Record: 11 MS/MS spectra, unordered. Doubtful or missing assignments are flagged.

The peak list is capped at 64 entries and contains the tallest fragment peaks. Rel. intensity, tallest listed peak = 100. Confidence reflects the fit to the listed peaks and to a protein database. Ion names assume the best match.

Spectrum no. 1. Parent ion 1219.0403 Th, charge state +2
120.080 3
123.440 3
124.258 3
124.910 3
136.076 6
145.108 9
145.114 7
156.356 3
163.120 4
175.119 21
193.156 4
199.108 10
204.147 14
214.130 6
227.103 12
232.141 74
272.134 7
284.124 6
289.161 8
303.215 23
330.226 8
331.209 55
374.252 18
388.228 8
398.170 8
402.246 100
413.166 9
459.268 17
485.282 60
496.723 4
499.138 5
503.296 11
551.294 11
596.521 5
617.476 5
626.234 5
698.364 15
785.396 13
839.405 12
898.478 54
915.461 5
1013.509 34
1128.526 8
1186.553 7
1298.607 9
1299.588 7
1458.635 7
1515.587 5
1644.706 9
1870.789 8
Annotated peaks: 175.119 = y1 +R, 289.161 = y2 +N, 388.228 = y3 +V, 551.294 = y4 +Y, 698.364 = y5 +F, 785.396 = y6 +S, 898.478 = y7 +L, 1013.509 = y8 +D, 1128.526 = y9 +D, 232.141 = b1 +(+144.10)-S, 331.209 = b2 +V, 402.246 = b3 +A, 503.296 = b4 +T, 915.461 = b8, 272.134 = y2-NH3, 1298.607 = y11-CH4SO, 1458.635 = y12-CH4SO, 1644.706 = y14-CH4SO, 1870.789 = y16-CH4SO, 485.282 = b4-H2O, 204.147 = a1, 303.215 = a2, 374.252 = a3, 199.108 = int. TP, 227.103 = int. PE, 284.124 = int. PEG, 398.170 = int. SFY, 413.166 = int. PEGE, 120.080 = immonium F, 136.076 = immonium Y, 145.108 = whole tag
Leading candidate: (+144.10)-SVATPEGEC(+57.02)SM(+15.99)DDLSFYVNR
Certainty: 0.99
Modifications: an iTRAQ 4-plex tag on the N-terminus, carbamidomethylation on C9 and oxidation on M11 | Mass error: -1.4 ppm | Share of listed intensity explained: 85% | From protein: A-kinase anchor protein 4 (Akap4, Q60662) | Protein's organism: Mus musculus

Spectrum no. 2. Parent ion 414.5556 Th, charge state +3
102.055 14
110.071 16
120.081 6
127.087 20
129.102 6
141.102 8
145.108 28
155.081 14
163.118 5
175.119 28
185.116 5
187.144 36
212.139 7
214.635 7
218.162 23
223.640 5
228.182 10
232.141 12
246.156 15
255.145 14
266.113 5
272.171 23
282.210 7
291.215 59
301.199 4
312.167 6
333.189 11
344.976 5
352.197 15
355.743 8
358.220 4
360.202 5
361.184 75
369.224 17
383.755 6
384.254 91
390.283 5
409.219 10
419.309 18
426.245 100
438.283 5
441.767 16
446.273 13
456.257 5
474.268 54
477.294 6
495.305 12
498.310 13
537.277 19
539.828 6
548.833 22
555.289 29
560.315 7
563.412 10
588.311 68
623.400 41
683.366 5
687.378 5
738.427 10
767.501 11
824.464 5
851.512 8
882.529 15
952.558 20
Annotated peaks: 175.119 = y1 +R, 272.171 = y2 +P, 369.224 = y3 +P, 185.116 = y3++, 426.245 = y4 +G, 555.289 = y5 +E, 232.141 = b1 +(+144.10)-S, 361.184 = b2 +E, 474.268 = b3 +I, 588.311 = b4 +N, 687.378 = b5 +V, 255.145 = y2-NH3, 352.197 = y3-NH3, 409.219 = y4-NH3, 537.277 = y5-H2O, 456.257 = b3-H2O, 333.189 = a2, 446.273 = a3, 560.315 = a4, 127.087 = int. GP-CO, 155.081 = int. GP, 102.055 = immonium E, 145.108 = whole tag
Leading candidate: (+144.10)-SEINVEGPPR
Certainty: 0.90
Modifications: an iTRAQ 4-plex tag on the N-terminus | Mass error: -6.7 ppm | Share of listed intensity explained: 51% | From protein: Basigin (Bsg, P18572) | Protein's organism: Mus musculus

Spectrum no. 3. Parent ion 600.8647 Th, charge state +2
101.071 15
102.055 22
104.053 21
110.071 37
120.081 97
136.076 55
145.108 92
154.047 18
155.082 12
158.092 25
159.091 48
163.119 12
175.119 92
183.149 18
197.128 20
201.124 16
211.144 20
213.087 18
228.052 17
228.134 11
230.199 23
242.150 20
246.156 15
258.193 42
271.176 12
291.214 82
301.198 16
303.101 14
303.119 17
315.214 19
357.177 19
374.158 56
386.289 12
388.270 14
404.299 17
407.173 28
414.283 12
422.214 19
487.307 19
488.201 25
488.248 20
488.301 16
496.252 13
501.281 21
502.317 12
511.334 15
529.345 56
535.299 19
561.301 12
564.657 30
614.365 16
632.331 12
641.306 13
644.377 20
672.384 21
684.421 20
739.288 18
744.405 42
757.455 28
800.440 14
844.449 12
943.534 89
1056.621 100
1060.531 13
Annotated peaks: 175.119 = y1 +R, 529.345 = y4 +QLL, 644.377 = y5 +D, 757.455 = y6 +L, 943.534 = y7 +W, 258.193 = b1 +(+144.10)-L, 672.384 = b4 +WLD, 800.440 = b5 +Q, 158.092 = y1-NH3, 271.176 = y2-NH3, 511.334 = y4-H2O, 230.199 = a1, 357.177 = int. LDQ, 101.071 = immonium Q, 159.091 = immonium W, 145.108 = whole tag
Leading candidate: (+144.10)-LWLDQLLR
Certainty: 0.99
Modifications: an iTRAQ 4-plex tag on the N-terminus | Mass error: +0.0 ppm | Share of listed intensity explained: 34% | From protein: [F-actin]-monooxygenase MICAL1 (Mical1, Q8VDP3) | Protein's organism: Mus musculus

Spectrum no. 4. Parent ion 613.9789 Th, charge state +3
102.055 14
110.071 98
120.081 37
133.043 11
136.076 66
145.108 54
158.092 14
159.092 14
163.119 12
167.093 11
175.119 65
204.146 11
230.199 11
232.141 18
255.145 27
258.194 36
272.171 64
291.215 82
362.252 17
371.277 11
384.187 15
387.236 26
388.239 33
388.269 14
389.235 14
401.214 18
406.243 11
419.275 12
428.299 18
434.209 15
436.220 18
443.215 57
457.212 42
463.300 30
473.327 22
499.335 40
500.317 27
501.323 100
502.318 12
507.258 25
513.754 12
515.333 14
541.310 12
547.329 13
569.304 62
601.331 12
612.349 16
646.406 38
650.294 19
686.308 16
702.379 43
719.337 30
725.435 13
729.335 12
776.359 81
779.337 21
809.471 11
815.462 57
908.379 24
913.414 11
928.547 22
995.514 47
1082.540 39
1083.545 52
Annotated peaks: 291.215 = y1 +K(+144.10), 362.252 = y2 +A, 463.300 = y3 +T, 650.294 = b5, 779.337 = b6 +E, 908.379 = b7 +E, 102.055 = immonium E, 145.108 = whole tag
Leading candidate: (+144.10)-GSTMEEELENITAK(+144.10)
Certainty: 0.90
Modifications: an iTRAQ 4-plex tag on the N-terminus and an iTRAQ 4-plex tag on K14 | Mass error: -1.4 ppm | Share of listed intensity explained: 14% | From protein: Cytosolic phospholipase A2 (Pla2g4a, P47713) | Protein's organism: Mus musculus
Likely co-fragmented peptide: (+144.10)-LLQFYAETC(+57.02)PAPER (3+, m/z 613.65): 175.119 = y1, 371.277 = b2, 401.214 = y3, 499.335 = b3, 569.304 = y5, 646.406 = b4, 729.335 = y6, 809.471 = b5

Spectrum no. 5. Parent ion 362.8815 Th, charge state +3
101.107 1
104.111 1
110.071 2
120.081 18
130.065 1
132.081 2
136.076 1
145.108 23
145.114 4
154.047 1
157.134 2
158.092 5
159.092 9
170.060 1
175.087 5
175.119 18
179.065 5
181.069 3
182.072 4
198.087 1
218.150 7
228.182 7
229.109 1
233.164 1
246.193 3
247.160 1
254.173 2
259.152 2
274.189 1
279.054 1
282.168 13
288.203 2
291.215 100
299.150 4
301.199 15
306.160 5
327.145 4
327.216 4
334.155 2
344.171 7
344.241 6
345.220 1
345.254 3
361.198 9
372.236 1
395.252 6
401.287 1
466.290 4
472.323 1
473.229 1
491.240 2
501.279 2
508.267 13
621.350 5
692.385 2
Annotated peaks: 175.119 = y1 +R, 361.198 = y2 +W, 508.267 = y3 +F, 621.350 = y4 +L, 692.385 = y5 +A, 282.168 = b1 +(+144.10)-H, 395.252 = b2 +L, 466.290 = b3 +A, 158.092 = y1-NH3, 344.171 = y2-NH3, 491.240 = y3-NH3, 254.173 = a1, 110.071 = immonium H, 120.081 = immonium F, 159.092 = immonium W, 145.108 = whole tag
Leading candidate: (+144.10)-HLALFWR
Certainty: 0.99
Modifications: an iTRAQ 4-plex tag on the N-terminus | Mass error: -2.7 ppm | Share of listed intensity explained: 40% | From protein: Alpha-2,8-sialyltransferase 8F (St8sia6, Q8K4T1) | Protein's organism: Mus musculus

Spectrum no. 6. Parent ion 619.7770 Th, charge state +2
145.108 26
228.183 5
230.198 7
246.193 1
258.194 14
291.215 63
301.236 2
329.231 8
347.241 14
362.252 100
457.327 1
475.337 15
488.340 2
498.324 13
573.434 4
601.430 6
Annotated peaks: 145.108 = whole tag
Leading candidate: (+144.10)-SAEGGEMEER
Certainty: 0.60

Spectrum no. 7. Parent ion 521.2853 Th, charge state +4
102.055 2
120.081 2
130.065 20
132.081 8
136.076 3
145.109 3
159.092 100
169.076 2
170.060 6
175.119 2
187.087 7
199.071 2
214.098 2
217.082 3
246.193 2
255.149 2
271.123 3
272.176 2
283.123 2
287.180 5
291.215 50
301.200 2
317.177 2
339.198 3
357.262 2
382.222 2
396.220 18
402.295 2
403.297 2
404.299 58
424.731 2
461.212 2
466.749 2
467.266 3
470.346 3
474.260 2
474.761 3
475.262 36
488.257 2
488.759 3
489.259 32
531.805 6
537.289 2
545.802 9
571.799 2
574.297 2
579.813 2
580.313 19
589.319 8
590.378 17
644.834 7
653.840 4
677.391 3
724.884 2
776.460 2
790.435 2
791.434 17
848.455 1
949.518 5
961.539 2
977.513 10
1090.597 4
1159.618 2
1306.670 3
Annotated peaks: 291.215 = y1 +K(+144.10), 404.299 = y2 +L, 590.378 = y3 +W, 776.460 = y4 +W, 677.391 = b3 +(+144.10)-K(+144.10)ME, 339.198 = b3++, 791.434 = b4 +N, 396.220 = b4++, 977.513 = b5 +W, 489.259 = b5++, 1090.597 = b6 +L, 545.802 = b6++, 589.319 = b7++ +S, 1306.670 = b8 +E, 653.840 = b8++, 287.180 = y3-NH3++, 488.257 = y6-NH3++, 537.289 = b6-NH3++, 1159.618 = b7-H2O, 580.313 = b7-H2O++, 644.834 = b8-H2O++, 949.518 = a5, 199.071 = int. SE-H2O, 217.082 = int. SE, 102.055 = immonium E, 159.092 = immonium W, 145.109 = whole tag
Leading candidate: (+144.10)-K(+144.10)MENWLSEWWLK(+144.10)
Certainty: 0.99
Modifications: an iTRAQ 4-plex tag on the N-terminus, an iTRAQ 4-plex tag on K1 and an iTRAQ 4-plex tag on K12 | Mass error: -0.6 ppm | Share of listed intensity explained: 73% | From protein: Carnitine O-acetyltransferase (Crat, P47934) | Protein's organism: Mus musculus

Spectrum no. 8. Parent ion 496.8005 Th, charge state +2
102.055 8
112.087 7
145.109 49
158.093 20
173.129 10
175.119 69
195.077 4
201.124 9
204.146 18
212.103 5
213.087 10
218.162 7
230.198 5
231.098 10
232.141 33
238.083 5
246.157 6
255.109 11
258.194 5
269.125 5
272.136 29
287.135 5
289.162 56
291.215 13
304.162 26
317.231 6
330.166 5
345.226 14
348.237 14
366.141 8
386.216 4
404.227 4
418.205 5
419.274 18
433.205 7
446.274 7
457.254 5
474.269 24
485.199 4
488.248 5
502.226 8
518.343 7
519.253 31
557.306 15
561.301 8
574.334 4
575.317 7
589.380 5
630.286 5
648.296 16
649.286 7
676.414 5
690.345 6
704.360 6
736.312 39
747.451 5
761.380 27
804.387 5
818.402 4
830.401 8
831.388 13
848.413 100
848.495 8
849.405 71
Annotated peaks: 291.215 = y1 +K(+144.10), 348.237 = y2 +G, 419.274 = y3 +A, 518.343 = y4 +V, 589.380 = y5 +A, 676.414 = y6 +S, 747.451 = y7 +A, 246.157 = b1 +(+144.10)-T, 404.227 = b3 +AS, 574.334 = b5 +AV, 386.216 = b3-H2O, 457.254 = b4-H2O, 218.162 = a1, 145.109 = whole tag
Leading candidate: (+144.10)-TASAVAGK(+144.10)
Certainty: 0.90
Modifications: an iTRAQ 4-plex tag on the N-terminus and an iTRAQ 4-plex tag on K8 | Mass error: -4.2 ppm | Share of listed intensity explained: 15% | From protein: 26S proteasome non-ATPase regulatory subunit 1 (Psmd1, Q3TXS7) | Protein's organism: Mus musculus

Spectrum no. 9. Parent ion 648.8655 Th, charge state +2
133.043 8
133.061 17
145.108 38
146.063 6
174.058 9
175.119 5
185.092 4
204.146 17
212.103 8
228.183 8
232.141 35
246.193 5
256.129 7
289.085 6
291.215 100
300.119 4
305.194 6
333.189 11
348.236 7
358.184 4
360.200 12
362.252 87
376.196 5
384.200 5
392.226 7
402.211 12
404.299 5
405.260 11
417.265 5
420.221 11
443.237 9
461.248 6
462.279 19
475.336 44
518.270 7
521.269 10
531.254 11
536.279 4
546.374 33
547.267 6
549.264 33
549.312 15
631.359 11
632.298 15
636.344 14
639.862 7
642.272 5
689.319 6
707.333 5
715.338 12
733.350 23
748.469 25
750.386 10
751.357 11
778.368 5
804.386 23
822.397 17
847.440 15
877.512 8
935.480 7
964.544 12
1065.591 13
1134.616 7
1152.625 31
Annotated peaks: 291.215 = y1 +K(+144.10), 362.252 = y2 +A, 475.336 = y3 +L, 546.374 = y4 +A, 748.469 = y6 +TT, 877.512 = y7 +E, 964.544 = y8 +S, 1065.591 = y9 +T, 232.141 = b1 +(+144.10)-S, 333.189 = b2 +T, 420.221 = b3 +S, 549.264 = b4 +E, 751.357 = b6 +TT, 822.397 = b7 +A, 935.480 = b8 +L, 402.211 = b3-H2O, 531.254 = b4-H2O, 632.298 = b5-H2O, 733.350 = b6-H2O, 804.386 = b7-H2O, 204.146 = a1, 305.194 = a2, 392.226 = a3, 521.269 = a4, 639.862 = precursor-H2O++, 145.108 = whole tag
Leading candidate: (+144.10)-STSETTALAK(+144.10)
Certainty: 0.99
Modifications: an iTRAQ 4-plex tag on the N-terminus and an iTRAQ 4-plex tag on K10 | Mass error: -0.9 ppm | Share of listed intensity explained: 65%

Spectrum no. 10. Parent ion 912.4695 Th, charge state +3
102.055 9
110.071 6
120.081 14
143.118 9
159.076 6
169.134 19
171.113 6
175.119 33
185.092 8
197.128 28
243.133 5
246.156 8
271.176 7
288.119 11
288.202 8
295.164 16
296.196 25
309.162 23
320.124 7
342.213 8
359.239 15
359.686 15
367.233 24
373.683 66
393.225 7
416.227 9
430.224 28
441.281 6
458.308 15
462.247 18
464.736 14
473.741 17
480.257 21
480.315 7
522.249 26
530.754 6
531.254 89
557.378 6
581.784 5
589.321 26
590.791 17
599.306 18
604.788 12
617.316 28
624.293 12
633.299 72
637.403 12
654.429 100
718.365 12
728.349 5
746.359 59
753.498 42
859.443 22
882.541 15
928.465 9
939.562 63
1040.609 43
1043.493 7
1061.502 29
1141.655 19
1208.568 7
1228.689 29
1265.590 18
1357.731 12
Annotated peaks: 175.119 = y1 +R, 288.202 = y2 +I, 359.239 = y3 +A, 458.308 = y4 +V, 557.378 = y5 +V, 654.429 = y6 +P, 753.498 = y7 +V, 882.541 = y8 +E, 939.562 = y9 +G, 1040.609 = y10 +T, 1141.655 = y11 +T, 1228.689 = y12 +S, 1357.731 = y13 +E, 246.156 = b1 +(+144.10)-T, 393.225 = b2 +F, 480.257 = b3 +S, 617.316 = b4 +H, 309.162 = b4++, 746.359 = b5 +E, 373.683 = b5++, 859.443 = b6 +L, 430.224 = b6++, 473.741 = b7++ +S, 1061.502 = b8 +D, 531.254 = b8++, 1208.568 = b9 +F, 604.788 = b9++, 1265.590 = b10 +G, 633.299 = b10++, 271.176 = y2-NH3, 342.213 = y3-NH3, 441.281 = y4-NH3, 637.403 = y6-NH3, 462.247 = b3-H2O, 599.306 = b4-H2O, 728.349 = b5-H2O, 928.465 = b7-H2O, 464.736 = b7-H2O++, 1043.493 = b8-H2O, 522.249 = b8-H2O++, 624.293 = b10-H2O++, 589.321 = a4, 718.365 = a5, 143.118 = int. GL-CO, 159.076 = int. TG, 169.134 = int. VP-CO, 171.113 = int. GL, 197.128 = int. VP, 243.133 = int. EL, 288.119 = int. TGE, 296.196 = int. VPV, 320.124 = int. DFG, 367.233 = int. PVVA, 480.315 = int. PVVAI, 102.055 = immonium E, 110.071 = immonium H, 120.081 = immonium F
Leading candidate: (+144.10)-TFSHELSDFGLESTTGEVPVVAIR
Certainty: 0.99
Modifications: an iTRAQ 4-plex tag on the N-terminus | Mass error: -2.5 ppm | Share of listed intensity explained: 94% | From protein: Protein disulfide-isomerase A3 (Pdia3, P27773) | Protein's organism: Mus musculus

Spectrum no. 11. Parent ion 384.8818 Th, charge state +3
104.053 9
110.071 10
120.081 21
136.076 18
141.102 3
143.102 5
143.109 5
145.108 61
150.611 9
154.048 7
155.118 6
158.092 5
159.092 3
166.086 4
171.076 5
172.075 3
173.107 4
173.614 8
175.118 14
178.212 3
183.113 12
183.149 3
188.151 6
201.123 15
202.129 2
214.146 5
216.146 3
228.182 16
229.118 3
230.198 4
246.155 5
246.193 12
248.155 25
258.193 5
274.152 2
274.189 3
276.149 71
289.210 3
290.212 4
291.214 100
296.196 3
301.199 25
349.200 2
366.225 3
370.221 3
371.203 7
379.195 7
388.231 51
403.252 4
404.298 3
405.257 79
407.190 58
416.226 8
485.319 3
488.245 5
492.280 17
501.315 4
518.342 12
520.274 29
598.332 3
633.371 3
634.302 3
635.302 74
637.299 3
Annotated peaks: 291.214 = y1 +K(+144.10), 405.257 = y2 +N, 518.342 = y3 +L, 633.371 = y4 +D, 276.149 = b1 +(+144.10)-M, 407.190 = b2 +M, 520.274 = b3 +L, 635.302 = b4 +D, 274.189 = y1-NH3, 388.231 = y2-NH3, 501.315 = y3-NH3, 248.155 = a1, 379.195 = a2, 492.280 = a3, 201.123 = int. LD-CO, 229.118 = int. LD, 104.053 = immonium M, 145.108 = whole tag
Leading candidate: (+144.10)-MMLDLNK(+144.10)
Certainty: 0.99
Modifications: an iTRAQ 4-plex tag on the N-terminus and an iTRAQ 4-plex tag on K7 | Mass error: -4.4 ppm | Share of listed intensity explained: 68% | From protein: Trifunctional enzyme subunit beta, mitochondrial (Hadhb, Q99JY0) | Protein's organism: Mus musculus

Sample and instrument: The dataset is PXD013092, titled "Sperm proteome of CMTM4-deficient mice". The sample analysed here came from Mus musculus. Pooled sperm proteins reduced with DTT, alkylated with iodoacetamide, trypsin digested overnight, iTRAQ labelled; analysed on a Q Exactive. The sample: material: sperm; itraq mix: Cmtm4 knockout and wild type. The peptides result from digestion with trypsin. The data come from Q Exactive.